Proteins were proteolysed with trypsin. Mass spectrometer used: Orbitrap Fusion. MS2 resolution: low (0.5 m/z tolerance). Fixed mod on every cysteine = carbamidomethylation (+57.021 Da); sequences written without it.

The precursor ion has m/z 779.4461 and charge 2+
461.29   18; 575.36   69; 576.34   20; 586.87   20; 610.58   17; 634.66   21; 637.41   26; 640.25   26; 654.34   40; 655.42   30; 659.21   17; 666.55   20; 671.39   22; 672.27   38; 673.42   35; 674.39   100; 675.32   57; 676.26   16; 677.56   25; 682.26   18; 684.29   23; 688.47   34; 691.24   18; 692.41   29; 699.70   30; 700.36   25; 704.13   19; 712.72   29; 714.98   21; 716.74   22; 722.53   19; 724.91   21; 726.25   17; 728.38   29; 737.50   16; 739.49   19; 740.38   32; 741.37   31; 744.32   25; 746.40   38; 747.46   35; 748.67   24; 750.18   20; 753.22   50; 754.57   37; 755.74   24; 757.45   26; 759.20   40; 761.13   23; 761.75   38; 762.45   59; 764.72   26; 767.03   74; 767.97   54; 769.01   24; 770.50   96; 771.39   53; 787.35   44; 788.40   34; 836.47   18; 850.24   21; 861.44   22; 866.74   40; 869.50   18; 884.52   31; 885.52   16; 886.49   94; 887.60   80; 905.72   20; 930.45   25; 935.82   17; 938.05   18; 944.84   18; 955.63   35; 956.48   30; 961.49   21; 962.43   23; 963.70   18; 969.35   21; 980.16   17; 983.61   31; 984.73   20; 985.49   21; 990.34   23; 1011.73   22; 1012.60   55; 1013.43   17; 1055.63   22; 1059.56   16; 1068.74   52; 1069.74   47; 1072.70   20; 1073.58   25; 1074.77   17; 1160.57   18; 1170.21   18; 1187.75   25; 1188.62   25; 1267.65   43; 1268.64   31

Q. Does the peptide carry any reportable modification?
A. No, there is none to report.

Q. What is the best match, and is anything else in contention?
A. VSLADSVVIVNVASGK
How sure: very high, 99%

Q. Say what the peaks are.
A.
| m/z | ion |
|---|---|
| 461.29 | y5+ |
| 575.36 | y6+ |
| 576.34 | y6+ isotope |
| 654.34 | b7-H2O+ |
| 672.27 | b7+ |
| 674.39 | y7+ |
| 675.32 | y7+ isotope |
| 770.50 | prec-H2O++ |
| 787.35 | y8+ |
| 869.50 | y9-NH3+ |
| 884.52 | b9+ |
| 885.52 | b9+ isotope |
| 886.49 | y9+ |
| 983.61 | b10+ |
| 984.73 | b10+ isotope |
| 985.49 | y10+ |
| 1072.70 | y11+ |
| 1187.75 | y12+ |
| 1267.65 | b13+ |
| 1268.64 | b13+ isotope |